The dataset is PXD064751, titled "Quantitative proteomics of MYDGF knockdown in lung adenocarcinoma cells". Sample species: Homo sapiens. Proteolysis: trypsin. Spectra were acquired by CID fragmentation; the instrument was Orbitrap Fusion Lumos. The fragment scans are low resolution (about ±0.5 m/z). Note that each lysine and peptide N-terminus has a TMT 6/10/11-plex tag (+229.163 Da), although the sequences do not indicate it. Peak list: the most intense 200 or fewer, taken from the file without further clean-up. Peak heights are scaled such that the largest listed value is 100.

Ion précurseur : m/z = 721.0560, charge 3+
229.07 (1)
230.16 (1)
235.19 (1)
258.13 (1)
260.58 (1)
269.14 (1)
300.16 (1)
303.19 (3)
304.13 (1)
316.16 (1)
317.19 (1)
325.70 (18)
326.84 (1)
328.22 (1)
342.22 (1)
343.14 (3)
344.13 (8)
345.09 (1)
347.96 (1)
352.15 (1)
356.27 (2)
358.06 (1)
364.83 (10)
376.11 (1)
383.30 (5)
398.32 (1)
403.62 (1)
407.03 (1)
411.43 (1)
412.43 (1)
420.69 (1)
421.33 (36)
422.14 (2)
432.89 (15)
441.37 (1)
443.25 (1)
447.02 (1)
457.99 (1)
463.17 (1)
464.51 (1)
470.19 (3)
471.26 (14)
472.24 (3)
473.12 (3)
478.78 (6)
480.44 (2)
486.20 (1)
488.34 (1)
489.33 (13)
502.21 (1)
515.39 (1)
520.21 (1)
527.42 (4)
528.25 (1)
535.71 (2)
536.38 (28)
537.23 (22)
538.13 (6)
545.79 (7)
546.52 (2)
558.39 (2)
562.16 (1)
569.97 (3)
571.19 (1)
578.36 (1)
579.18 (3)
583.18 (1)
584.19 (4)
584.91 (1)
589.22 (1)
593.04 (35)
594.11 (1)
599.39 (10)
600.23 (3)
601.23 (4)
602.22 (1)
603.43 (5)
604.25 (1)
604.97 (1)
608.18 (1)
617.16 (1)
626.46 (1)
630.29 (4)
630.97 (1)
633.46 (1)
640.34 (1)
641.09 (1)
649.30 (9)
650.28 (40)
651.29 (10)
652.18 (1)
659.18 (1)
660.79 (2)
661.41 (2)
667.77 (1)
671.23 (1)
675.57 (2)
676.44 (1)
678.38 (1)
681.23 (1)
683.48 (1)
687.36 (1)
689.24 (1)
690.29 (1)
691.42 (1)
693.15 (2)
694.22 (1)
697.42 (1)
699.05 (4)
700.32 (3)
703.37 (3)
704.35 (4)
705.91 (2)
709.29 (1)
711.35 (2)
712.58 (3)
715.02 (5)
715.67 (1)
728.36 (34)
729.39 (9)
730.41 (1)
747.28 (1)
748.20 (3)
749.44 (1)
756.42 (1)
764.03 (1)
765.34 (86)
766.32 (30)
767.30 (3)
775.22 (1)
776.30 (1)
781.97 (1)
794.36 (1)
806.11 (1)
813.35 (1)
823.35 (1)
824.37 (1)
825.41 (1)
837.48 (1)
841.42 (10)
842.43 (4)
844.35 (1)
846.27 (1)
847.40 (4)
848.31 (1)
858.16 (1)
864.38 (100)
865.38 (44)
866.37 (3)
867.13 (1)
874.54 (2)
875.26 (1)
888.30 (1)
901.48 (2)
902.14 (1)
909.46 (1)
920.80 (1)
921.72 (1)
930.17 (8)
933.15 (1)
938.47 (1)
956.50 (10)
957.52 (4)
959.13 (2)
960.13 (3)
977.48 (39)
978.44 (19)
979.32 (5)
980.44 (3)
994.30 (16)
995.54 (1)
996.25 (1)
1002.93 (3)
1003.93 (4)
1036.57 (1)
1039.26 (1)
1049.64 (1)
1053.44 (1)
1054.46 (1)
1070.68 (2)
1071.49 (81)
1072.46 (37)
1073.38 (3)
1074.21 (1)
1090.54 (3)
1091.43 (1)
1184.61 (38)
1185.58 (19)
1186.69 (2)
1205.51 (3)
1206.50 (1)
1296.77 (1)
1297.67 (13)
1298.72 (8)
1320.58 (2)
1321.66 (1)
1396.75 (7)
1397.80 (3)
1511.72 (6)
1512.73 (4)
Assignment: LQQELDDLLVDLD(-h2o)HQR, very likely, 85%; other, long shot, 15%
PTMs: dehydration on D13
Molecular formula: C91[13C]4H154N25[15N]O31
Monoisotopic mass: 2160.1378 Da
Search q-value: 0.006
Taxon: Homo sapiens
Neutral mass: 2160.146 Da
Peaks accounted for:
| m/z | ion |
|---|---|
| 864.38 | y7 |
| 765.34 | y6 |
| 1071.49 | b7 |
| 865.38 | y7 iso1 |
| 650.28 | y5 |
| 977.48 | y8 |
| 1184.61 | b8 |
| 1072.46 | b7 iso1 |
| 421.33 | b5²⁺ |
| 593.04 | b8²⁺ |
| 728.36 | b4 |
| 766.32 | y6 iso1 |
| 536.38 | b7²⁺ |
| 537.23 | y4 |
| 978.44 | y8 iso1 |
| 1185.58 | b8 iso1 |
| 325.70 | y5²⁺ |
| 994.30 | b15²⁺ |
| 432.89 | y7²⁺ |
| 471.26 | b2 |
| 1297.67 | b9 |
| 489.33 | y8²⁺ |
| 841.42 | b5 |
| 956.50 | b6 |
| 651.29 | y5 iso1 |
| 599.39 | b3 |
| 649.30 | b9²⁺ |
| 729.39 | b4 iso1 |
| 1298.72 | b9 iso1 |
| 930.17 | b14²⁺ |
| 545.79 | y9²⁺ |
| 1396.75 | b10 |
| 1511.72 | b11 |
| 538.13 | y4 iso1 |
| 383.30 | y6²⁺ |
| 603.43 | y10²⁺ |
| 699.05 | b10²⁺ |
| 957.52 | b6 iso1 |
| 847.40 | y7-NH3 |
| 842.43 | b5 iso1 |
| 1512.73 | b11 iso1 |
| 343.14 | b1 |
| 303.19 | y2 |
| 1205.51 | y10 |
| 1090.54 | y9 |
| 1397.80 | b10 iso1 |
| 472.24 | b2 iso1 |
| 600.23 | b3 iso1 |
| 660.79 | y11²⁺ |
| 711.35 | b4-NH3 |
| 1320.58 | y11 |
| 1321.66 | y11 iso1 |
| 848.31 | y7-NH3 iso1 |
| 1091.43 | y9 iso1 |
| 1206.50 | y10 iso1 |